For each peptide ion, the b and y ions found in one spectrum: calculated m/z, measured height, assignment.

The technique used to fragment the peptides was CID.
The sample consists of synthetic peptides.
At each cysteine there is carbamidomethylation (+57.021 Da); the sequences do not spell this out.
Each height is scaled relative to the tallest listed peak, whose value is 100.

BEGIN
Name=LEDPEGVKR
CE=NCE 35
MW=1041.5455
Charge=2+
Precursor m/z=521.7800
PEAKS
175.12 Th, 4 "y1+"
243.13 Th, 22 "b2+"
303.21 Th, 8 "y2+"
343.20 Th, 82 "y6++"
358.16 Th, 54 "b3+"
400.72 Th, 78 "y7++"
402.28 Th, 1 "y3+"
455.21 Th, 2 "b4+"
459.30 Th, 17 "y4+"
465.24 Th, 11 "y8++"
584.26 Th, 5 "b5+"
588.35 Th, 5 "y5+"
641.28 Th, 2 "b6+"
685.40 Th, 100 "y6+"
740.35 Th, 6 "b7+"
800.43 Th, 35 "y7+"
929.47 Th, 2 "y8+"
END

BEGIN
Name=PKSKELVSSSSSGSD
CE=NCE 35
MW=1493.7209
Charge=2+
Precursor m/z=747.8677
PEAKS
278.10 Th, 3 "y3+"
313.19 Th, 3 "b3+"
365.13 Th, 6 "y4+"
452.16 Th, 3 "y5+"
539.19 Th, 12 "y6+"
570.32 Th, 11 "b5+"
609.32 Th, 12 "b12++"
626.23 Th, 13 "y7+"
635.29 Th, 3 "y13++"
637.83 Th, 22 "b13++"
681.35 Th, 37 "b14++"
683.41 Th, 35 "b6+"
713.26 Th, 62 "y8+"
782.48 Th, 100 "b7+"
812.33 Th, 17 "y9+"
869.51 Th, 21 "b8+"
925.41 Th, 6 "y10+"
956.54 Th, 17 "b9+"
1043.57 Th, 10 "b10+"
1130.61 Th, 10 "b11+"
1269.58 Th, 25 "y13+"
END

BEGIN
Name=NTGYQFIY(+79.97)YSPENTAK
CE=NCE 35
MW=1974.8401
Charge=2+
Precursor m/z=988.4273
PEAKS
319.20 Th, 1 "y3+"
433.24 Th, 4 "y4+"
436.18 Th, 6 "b4+"
562.28 Th, 2 "y5+"
564.24 Th, 10 "b5+"
633.28 Th, 1 "y10++"
659.34 Th, 65 "y6+"
711.31 Th, 10 "b6+"
746.37 Th, 46 "y7+"
770.84 Th, 6 "y12++"
824.39 Th, 16 "b7+"
852.37 Th, 9 "y13++"
880.88 Th, 8 "y14++"
909.43 Th, 54 "y8+"
931.41 Th, 7 "y15++"
1067.42 Th, 13 "b8+"
1152.46 Th, 100 "y9+"
1230.49 Th, 19 "b9+"
1265.54 Th, 42 "y10+"
1317.52 Th, 19 "b10+"
1412.61 Th, 49 "y11+"
1414.57 Th, 7 "b11+"
1540.67 Th, 5 "y12+"
1543.61 Th, 3 "b12+"
1657.66 Th, 1 "b13+"
1760.76 Th, 2 "y14+"
1829.74 Th, 1 "b15+"
END

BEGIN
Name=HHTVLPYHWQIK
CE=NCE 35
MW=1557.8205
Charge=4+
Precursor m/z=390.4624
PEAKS
130.60 Th, 4 "y2++"
138.07 Th, 1 "b2++"
147.11 Th, 3 "y1+"
159.09 Th, 2 "b4+++"
188.59 Th, 2 "b3++"
229.13 Th, 7 "b6+++"
238.12 Th, 8 "b4++"
260.20 Th, 3 "y2+"
275.13 Th, 11 "b2+"
287.67 Th, 3 "y4++"
294.67 Th, 10 "b5++"
324.51 Th, 20 "y7+++"
329.17 Th, 8 "b8+++"
343.19 Th, 4 "b6++"
356.20 Th, 8 "y5++"
362.20 Th, 12 "y8+++"
376.17 Th, 7 "b3+"
424.72 Th, 3 "b7++"
428.91 Th, 5 "y10+++"
437.73 Th, 9 "y6++"
471.58 Th, 4 "b11+++"
475.24 Th, 26 "b4+"
486.26 Th, 100 "y7++"
493.25 Th, 12 "b8++"
542.80 Th, 72 "y8++"
574.33 Th, 19 "y4+"
586.29 Th, 1 "b9++"
588.33 Th, 4 "b5+"
592.33 Th, 4 "y9++"
642.86 Th, 2 "y10++"
650.32 Th, 7 "b10++"
711.39 Th, 5 "y5+"
END

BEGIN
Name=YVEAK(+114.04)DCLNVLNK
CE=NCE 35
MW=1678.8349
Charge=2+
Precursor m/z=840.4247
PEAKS
261.16 Th, 14 "y2+"
263.14 Th, 8 "b2+"
374.24 Th, 44 "y3+"
392.18 Th, 12 "b3+"
430.74 Th, 1 "y7++"
463.22 Th, 11 "b4+"
473.31 Th, 21 "y4+"
488.25 Th, 2 "y8++"
547.25 Th, 1 "b8++"
587.35 Th, 41 "y5+"
604.27 Th, 2 "b9++"
609.32 Th, 7 "y9++"
644.84 Th, 26 "y10++"
653.81 Th, 7 "b10++"
700.44 Th, 87 "y6+"
705.36 Th, 33 "b5+"
709.36 Th, 53 "y11++"
710.35 Th, 26 "b11++"
758.89 Th, 13 "y12++"
767.37 Th, 12 "b12++"
820.38 Th, 27 "b6+"
860.47 Th, 45 "y7+"
975.49 Th, 100 "y8+"
980.41 Th, 8 "b7+"
1093.50 Th, 24 "b8+"
1207.54 Th, 16 "b9+"
1217.63 Th, 36 "y9+"
1288.67 Th, 39 "y10+"
1306.61 Th, 43 "b10+"
1417.71 Th, 18 "y11+"
1419.69 Th, 33 "b11+"
1516.78 Th, 4 "y12+"
1533.74 Th, 11 "b12+"
END

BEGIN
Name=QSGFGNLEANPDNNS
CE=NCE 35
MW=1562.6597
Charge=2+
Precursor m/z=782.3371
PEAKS
334.14 Th, 2 "y3+"
420.19 Th, 2 "b4+"
449.16 Th, 1 "y4+"
477.21 Th, 1 "b5+"
546.22 Th, 95 "y5+"
591.25 Th, 4 "b6+"
660.26 Th, 44 "y6+"
704.34 Th, 10 "b7+"
731.30 Th, 21 "y7+"
833.38 Th, 18 "b8+"
860.34 Th, 19 "y8+"
904.42 Th, 38 "b9+"
973.42 Th, 6 "y9+"
1018.46 Th, 100 "b10+"
1087.47 Th, 1 "y10+"
1115.51 Th, 1 "b11+"
1144.49 Th, 4 "y11+"
1230.54 Th, 4 "b12+"
1344.58 Th, 6 "b13+"
END

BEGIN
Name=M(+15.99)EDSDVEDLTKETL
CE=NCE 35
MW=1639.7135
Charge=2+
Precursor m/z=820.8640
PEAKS
277.09 Th, 2 "b2+"
362.19 Th, 2 "y3+"
392.11 Th, 5 "b3+"
479.14 Th, 3 "b4+"
490.29 Th, 12 "y4+"
591.33 Th, 16 "y5+"
594.17 Th, 6 "b5+"
625.31 Th, 1 "y11++"
640.27 Th, 4 "b11++"
682.83 Th, 4 "y12++"
693.24 Th, 13 "b6+"
704.42 Th, 27 "y6+"
747.35 Th, 11 "y13++"
755.32 Th, 100 "b13++"
937.31 Th, 9 "b8+"
948.49 Th, 14 "y8+"
1047.56 Th, 6 "y9+"
1050.39 Th, 14 "b9+"
1151.44 Th, 16 "b10+"
1162.58 Th, 4 "y10+"
1249.62 Th, 4 "y11+"
1279.54 Th, 7 "b11+"
1364.64 Th, 5 "y12+"
1408.58 Th, 11 "b12+"
END

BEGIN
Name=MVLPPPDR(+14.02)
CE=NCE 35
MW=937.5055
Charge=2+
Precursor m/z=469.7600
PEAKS
189.13 Th, 4 "y1+"
231.12 Th, 34 "b2+"
249.64 Th, 2 "y4++"
298.16 Th, 54 "y5++"
344.20 Th, 58 "b3+"
354.71 Th, 60 "y6++"
404.24 Th, 8 "y7++"
441.25 Th, 4 "b4+"
498.27 Th, 6 "y4+"
595.32 Th, 100 "y5+"
708.40 Th, 20 "y6+"
750.39 Th, 1 "b7+"
807.47 Th, 2 "y7+"
END

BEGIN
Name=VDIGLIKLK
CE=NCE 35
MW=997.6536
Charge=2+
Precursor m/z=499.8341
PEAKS
147.11 Th, 1 "y1+"
215.10 Th, 7 "b2+"
260.20 Th, 6 "y2+"
307.73 Th, 2 "y5++"
328.19 Th, 2 "b3+"
336.24 Th, 3 "y6++"
370.24 Th, 4 "b7++"
385.21 Th, 6 "b4+"
388.29 Th, 8 "y3+"
392.79 Th, 100 "y7++"
426.78 Th, 2 "b8++"
450.30 Th, 16 "y8++"
611.38 Th, 7 "b6+"
614.46 Th, 12 "y5+"
671.48 Th, 59 "y6+"
739.47 Th, 2 "b7+"
784.57 Th, 29 "y7+"
852.56 Th, 8 "b8+"
899.59 Th, 7 "y8+"
END

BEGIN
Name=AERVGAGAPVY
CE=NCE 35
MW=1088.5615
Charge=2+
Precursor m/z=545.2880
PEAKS
182.08 Th, 6 "y1+"
201.09 Th, 2 "b2+"
281.15 Th, 2 "y2+"
357.19 Th, 6 "b3+"
378.20 Th, 83 "y3+"
405.22 Th, 25 "b9++"
445.25 Th, 1 "y9++"
449.24 Th, 4 "y4+"
454.75 Th, 84 "b10++"
456.26 Th, 7 "b4+"
506.26 Th, 4 "y5+"
509.77 Th, 1 "y10++"
513.28 Th, 6 "b5+"
577.30 Th, 2 "y6+"
584.32 Th, 6 "b6+"
634.32 Th, 4 "y7+"
641.34 Th, 3 "b7+"
712.37 Th, 100 "b8+"
733.39 Th, 4 "y8+"
889.49 Th, 3 "y9+"
908.49 Th, 23 "b10+"
END

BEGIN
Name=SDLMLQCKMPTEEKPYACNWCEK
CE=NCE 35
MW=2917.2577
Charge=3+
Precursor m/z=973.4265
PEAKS
316.15 Th, 5 "b3+"
368.66 Th, 1 "y5++"
436.19 Th, 4 "y3+"
447.19 Th, 4 "b4+"
484.19 Th, 2 "y7++"
488.73 Th, 2 "b8++"
554.25 Th, 1 "b9++"
560.27 Th, 6 "b5+"
565.72 Th, 1 "y8++"
614.25 Th, 14 "y9++"
622.27 Th, 3 "y4+"
653.30 Th, 2 "b11++"
678.30 Th, 9 "y10++"
688.33 Th, 6 "b6+"
717.82 Th, 4 "b12++"
736.31 Th, 5 "y5+"
742.82 Th, 6 "y11++"
782.35 Th, 4 "b13++"
807.34 Th, 5 "y12++"
846.39 Th, 4 "b14++"
848.36 Th, 8 "b7+"
857.86 Th, 7 "y13++"
894.92 Th, 7 "b15++"
896.34 Th, 12 "y6+"
906.39 Th, 63 "y14++"
967.38 Th, 1 "y7+"
1011.97 Th, 2 "b17++"
1035.96 Th, 9 "y16++"
1091.99 Th, 3 "b18++"
1107.50 Th, 28 "b9+"
1115.97 Th, 12 "y17++"
1130.44 Th, 7 "y8+"
1149.01 Th, 3 "b19++"
1180.00 Th, 10 "y18++"
1204.55 Th, 2 "b10+"
1227.49 Th, 100 "y9+"
1236.54 Th, 25 "y19++"
1242.05 Th, 3 "b20++"
1302.06 Th, 4 "y20++"
1305.60 Th, 4 "b11+"
1322.06 Th, 3 "b21++"
1355.59 Th, 4 "y10+"
1358.61 Th, 1 "y21++"
1386.58 Th, 4 "b22++"
1434.64 Th, 8 "b12+"
1484.63 Th, 2 "y11+"
1563.69 Th, 8 "b13+"
1691.78 Th, 3 "b14+"
1811.77 Th, 1 "y14+"
END

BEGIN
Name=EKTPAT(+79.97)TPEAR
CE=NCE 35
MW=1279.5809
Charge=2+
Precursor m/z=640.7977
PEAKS
246.16 Th, 29 "y2+"
258.14 Th, 18 "b2+"
359.19 Th, 42 "b3+"
375.20 Th, 1 "y3+"
413.18 Th, 7 "y7++"
461.71 Th, 19 "y8++"
472.25 Th, 59 "y4+"
512.23 Th, 25 "y9++"
518.22 Th, 8 "b9++"
527.28 Th, 8 "b5+"
573.30 Th, 100 "y5+"
576.28 Th, 25 "y10++"
708.30 Th, 1 "b6+"
754.31 Th, 6 "y6+"
809.34 Th, 6 "b7+"
825.35 Th, 17 "y7+"
922.40 Th, 96 "y8+"
1023.45 Th, 33 "y9+"
1035.44 Th, 10 "b9+"
1106.48 Th, 2 "b10+"
END

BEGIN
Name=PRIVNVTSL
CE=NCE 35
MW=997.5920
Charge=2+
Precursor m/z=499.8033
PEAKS
219.13 Th, 59 "y2+"
254.16 Th, 4 "b2+"
320.18 Th, 24 "y3+"
340.22 Th, 10 "b6++"
367.25 Th, 8 "b3+"
390.74 Th, 25 "b7++"
419.25 Th, 8 "y4+"
434.26 Th, 48 "b8++"
466.31 Th, 21 "b4+"
533.29 Th, 7 "y5+"
580.36 Th, 17 "b5+"
632.36 Th, 2 "y6+"
679.42 Th, 71 "b6+"
745.45 Th, 2 "y7+"
780.47 Th, 100 "b7+"
867.50 Th, 16 "b8+"
END